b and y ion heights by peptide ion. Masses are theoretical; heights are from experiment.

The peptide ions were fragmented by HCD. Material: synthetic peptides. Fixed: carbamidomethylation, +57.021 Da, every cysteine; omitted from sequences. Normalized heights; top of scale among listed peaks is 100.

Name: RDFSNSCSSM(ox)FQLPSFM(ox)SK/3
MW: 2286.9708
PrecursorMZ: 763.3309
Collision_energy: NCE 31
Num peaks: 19
147.113 15 y1
234.145 7 y2
354.159 7 b6^2
356.670 17 y6^2
381.180 10 y3
419.204 4 b3
506.236 3 b4
528.249 19 y4
615.281 13 y5
620.279 14 b5
707.311 21 b6
712.333 100 y6
788.830 4 b13^2
825.417 28 y7
953.476 6 y8
1041.405 16 b9
1100.544 6 y9
1188.441 17 b10
1335.509 5 b11

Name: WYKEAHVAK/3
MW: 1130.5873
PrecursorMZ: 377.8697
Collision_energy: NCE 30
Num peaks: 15
147.113 100 y1
218.150 66 y2
227.642 22 y4^2
263.161 13 y5^2
317.218 42 y3
327.682 3 y6^2
391.730 28 y7^2
454.277 25 y4
457.730 3 b7^2
473.261 16 y8^2
493.248 25 b8^2
525.314 30 y5
607.287 4 b4
654.357 75 y6
782.452 15 y7

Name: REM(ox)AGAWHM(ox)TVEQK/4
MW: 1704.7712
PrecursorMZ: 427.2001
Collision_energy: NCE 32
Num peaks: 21
147.113 24 y1
217.097 91 b3^2
252.615 6 b4^2
275.171 18 y2
281.126 2 b5^2
286.151 81 b2
404.214 17 y3
433.186 100 b3
444.716 24 y7^2
478.214 5 b8^2
503.282 10 y4
504.223 11 b4
537.755 15 y8^2
561.245 28 b5
573.274 8 y9^2
601.785 16 y10^2
604.330 18 y5
632.282 2 b6
637.303 5 y11^2
751.365 16 y6
888.424 11 y7

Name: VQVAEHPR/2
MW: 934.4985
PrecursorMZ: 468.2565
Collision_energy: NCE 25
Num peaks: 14
175.119 1 y1
228.134 65 b2
272.172 12 y2
327.203 14 b3
354.693 11 y6^2
398.240 2 b4
409.231 9 y3
418.722 13 y7^2
527.282 2 b5
538.273 11 y4
609.310 49 y5
664.341 4 b6
708.379 100 y6
836.437 4 y7

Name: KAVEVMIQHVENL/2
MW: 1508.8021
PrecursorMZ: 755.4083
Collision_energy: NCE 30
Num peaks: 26
132.102 7 y1
200.139 22 b2
246.145 23 y2
299.208 32 b3
375.187 9 y3
428.250 24 b4
474.256 5 y4
518.784 100 b9^2
527.319 38 b5
568.318 45 b10^2
611.315 45 y5
632.840 74 b11^2
658.359 21 b6
689.861 47 b12^2
739.373 21 y6
771.443 28 b7
852.457 15 y7
899.502 48 b8
983.498 23 y8
1036.561 25 b9
1082.566 19 y9
1135.629 22 b10
1211.609 13 y10
1264.672 7 b11
1310.677 11 y11
1381.714 8 y12

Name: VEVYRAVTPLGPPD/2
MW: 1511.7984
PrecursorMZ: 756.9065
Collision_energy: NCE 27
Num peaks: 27
134.045 1 y1
229.118 8 b2
231.098 18 y2
328.150 100 y3
385.172 36 y4
459.756 2 b8^2
498.256 2 y5
508.282 1 b9^2
564.824 1 b10^2
593.335 6 b11^2
595.309 43 y6
641.861 7 b12^2
642.851 1 y12^2
647.351 4 b5
690.388 3 b13^2
696.356 22 y7
718.388 3 b6
795.425 1 y8
817.457 25 b7
866.462 1 y9
918.504 41 b8
1015.557 1 b9
1022.563 2 y10
1128.641 33 b10
1185.663 63 b11
1282.715 1 b12
1284.695 2 y12